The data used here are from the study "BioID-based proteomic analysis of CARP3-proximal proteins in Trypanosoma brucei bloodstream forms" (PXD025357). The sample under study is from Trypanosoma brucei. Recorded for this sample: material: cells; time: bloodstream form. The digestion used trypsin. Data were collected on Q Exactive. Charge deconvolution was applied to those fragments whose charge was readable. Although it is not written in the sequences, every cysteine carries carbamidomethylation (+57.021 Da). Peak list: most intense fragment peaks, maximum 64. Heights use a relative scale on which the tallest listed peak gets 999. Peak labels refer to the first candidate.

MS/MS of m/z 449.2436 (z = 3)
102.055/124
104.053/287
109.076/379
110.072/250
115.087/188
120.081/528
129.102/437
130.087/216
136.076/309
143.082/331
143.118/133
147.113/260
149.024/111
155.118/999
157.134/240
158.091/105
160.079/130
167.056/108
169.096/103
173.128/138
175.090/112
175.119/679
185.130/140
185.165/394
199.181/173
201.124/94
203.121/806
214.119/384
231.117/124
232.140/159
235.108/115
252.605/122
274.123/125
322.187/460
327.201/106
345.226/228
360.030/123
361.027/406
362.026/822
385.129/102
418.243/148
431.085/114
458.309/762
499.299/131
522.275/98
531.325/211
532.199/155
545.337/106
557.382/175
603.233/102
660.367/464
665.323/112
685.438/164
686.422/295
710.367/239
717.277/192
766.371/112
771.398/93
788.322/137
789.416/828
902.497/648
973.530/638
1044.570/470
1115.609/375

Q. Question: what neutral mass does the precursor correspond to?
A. From (m/z − 1.00728) × 3 we get 1344.709 Da.

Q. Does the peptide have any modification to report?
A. None.

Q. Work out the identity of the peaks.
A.
m/z 175.119: y1
m/z 418.243: y3
m/z 531.325: y4
m/z 660.367: y5
m/z 789.416: y6
m/z 902.497: y7
m/z 973.530: y8
m/z 1044.570: y9
m/z 1115.609: y10
m/z 231.117: b2
m/z 158.091: y1-NH3
m/z 771.398: y6-H2O
m/z 203.121: a2
m/z 214.119: int. AAA
m/z 274.123: int. MAA
m/z 327.201: int. AAAL
m/z 102.055: imm. E
m/z 104.053: imm. M

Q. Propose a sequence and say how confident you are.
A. {"VMAAALEELKDR": "secure, 99%"}

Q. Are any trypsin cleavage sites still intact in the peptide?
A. Yes, 1; the enzyme did not cut after K10.

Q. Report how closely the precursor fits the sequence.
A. The computed m/z is 449.2430; the error is therefore +1.4 ppm.